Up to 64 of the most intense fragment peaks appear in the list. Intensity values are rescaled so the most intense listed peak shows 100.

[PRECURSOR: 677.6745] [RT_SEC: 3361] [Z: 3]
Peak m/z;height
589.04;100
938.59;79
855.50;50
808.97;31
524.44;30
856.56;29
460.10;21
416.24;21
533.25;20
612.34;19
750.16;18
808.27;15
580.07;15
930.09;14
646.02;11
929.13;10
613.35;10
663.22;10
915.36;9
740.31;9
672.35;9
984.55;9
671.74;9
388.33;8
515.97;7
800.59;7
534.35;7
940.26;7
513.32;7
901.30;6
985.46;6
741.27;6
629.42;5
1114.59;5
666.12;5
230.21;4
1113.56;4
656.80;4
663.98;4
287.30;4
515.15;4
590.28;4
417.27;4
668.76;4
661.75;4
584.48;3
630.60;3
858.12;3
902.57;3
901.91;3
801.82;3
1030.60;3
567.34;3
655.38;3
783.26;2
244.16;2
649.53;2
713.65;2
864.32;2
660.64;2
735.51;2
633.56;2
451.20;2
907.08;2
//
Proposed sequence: [TMT6plex]-GEPVQDEETQRPNFR
Conf.: 99%
Calculated mass: 2030.0020 Da | Error: -0.2 ppm | Share of listed intensity explained: 53% | Bonds covered: 10 of 14 | Protein: Cleavage stimulation factor 50 kDa subunit (PAPYR_5772, A0ABQ8UK13) | Precursor neutral mass: 2030.002 Da | Residues the ladder does not order: T9-R11, P12-F14
Matched peaks:
y9++ 589.04
b13++ or b6+ 855.50
y8++ 524.44
y7++ 460.10
b2+ 416.24
y4+ 533.25
b4+ 612.34
b11++ 750.16
y13++ 808.27
b14++ 929.13
b4+ M+1 613.35
b5+ 740.31
b7+ 984.55
a2+ 388.33
y4+ M+1 534.35
b3+ 513.32
b7+ M+1 985.46
b5+ M+1 741.27
b8+ 1113.56
b1+ 287.30
b2+ M+1 417.27

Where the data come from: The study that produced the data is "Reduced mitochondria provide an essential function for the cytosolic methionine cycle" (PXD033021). The sample under study is from Paratrimastix pyriformis. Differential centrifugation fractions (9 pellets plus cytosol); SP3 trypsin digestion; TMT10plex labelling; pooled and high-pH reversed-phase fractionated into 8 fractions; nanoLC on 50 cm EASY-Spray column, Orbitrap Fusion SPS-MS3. Experimental condition: material: cells; tmt channels: differential centrifugation subcellular fractions (LOPIT). Digestion protease: trypsin. MS/MS on Orbitrap Fusion, fragmentation by CID. Fragment masses are of low resolution, good to about 0.5 m/z.